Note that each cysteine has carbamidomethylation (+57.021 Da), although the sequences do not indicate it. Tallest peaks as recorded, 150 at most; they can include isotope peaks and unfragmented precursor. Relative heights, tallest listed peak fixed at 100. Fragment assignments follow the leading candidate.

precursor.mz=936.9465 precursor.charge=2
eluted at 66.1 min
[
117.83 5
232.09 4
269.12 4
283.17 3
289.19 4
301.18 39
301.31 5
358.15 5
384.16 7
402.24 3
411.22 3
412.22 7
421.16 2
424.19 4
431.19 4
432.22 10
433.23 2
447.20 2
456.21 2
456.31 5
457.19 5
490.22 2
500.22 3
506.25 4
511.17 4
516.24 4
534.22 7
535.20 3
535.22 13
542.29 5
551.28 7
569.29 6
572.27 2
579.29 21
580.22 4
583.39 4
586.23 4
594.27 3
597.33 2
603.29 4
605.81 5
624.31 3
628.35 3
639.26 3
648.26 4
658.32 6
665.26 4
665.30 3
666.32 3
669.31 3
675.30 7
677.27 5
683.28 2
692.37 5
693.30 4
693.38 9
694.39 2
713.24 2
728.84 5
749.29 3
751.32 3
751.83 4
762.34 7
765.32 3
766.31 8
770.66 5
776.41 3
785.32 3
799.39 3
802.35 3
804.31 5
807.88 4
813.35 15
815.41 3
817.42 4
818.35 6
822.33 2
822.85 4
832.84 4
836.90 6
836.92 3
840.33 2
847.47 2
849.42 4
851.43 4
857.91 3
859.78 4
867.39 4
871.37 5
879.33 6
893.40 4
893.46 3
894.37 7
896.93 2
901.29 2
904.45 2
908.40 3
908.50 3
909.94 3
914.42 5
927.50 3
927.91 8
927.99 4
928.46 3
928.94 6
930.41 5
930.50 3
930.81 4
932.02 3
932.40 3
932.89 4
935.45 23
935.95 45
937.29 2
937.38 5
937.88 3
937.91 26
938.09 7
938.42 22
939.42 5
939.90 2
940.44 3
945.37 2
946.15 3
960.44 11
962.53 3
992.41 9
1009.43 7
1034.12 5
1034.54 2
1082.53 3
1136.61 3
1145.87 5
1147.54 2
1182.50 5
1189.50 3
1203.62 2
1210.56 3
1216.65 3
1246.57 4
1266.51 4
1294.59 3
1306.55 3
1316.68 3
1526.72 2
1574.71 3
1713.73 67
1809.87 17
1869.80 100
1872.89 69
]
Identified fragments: y3 (301.18); y4 (432.22); y5 (579.29); b5 (580.22); b6-H2O (675.30); y6 (692.37); b6 (693.30); b7-H2O (822.33); y15++ (836.90); b7 (840.33); b12 (1294.59)
Proposed peptide: EATDYLM(+15.99)ANGVIFMPGK (90%)
Modifications: oxidation on M7; Calculated mass: 1871.8798 Da; Precursor error: -0.7 ppm; Cleavages seen: 8 of 16; Stretches of unproven order: E1-A2, T3-Y5, A8-V11, P15-K17

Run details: enzyme=trypsin.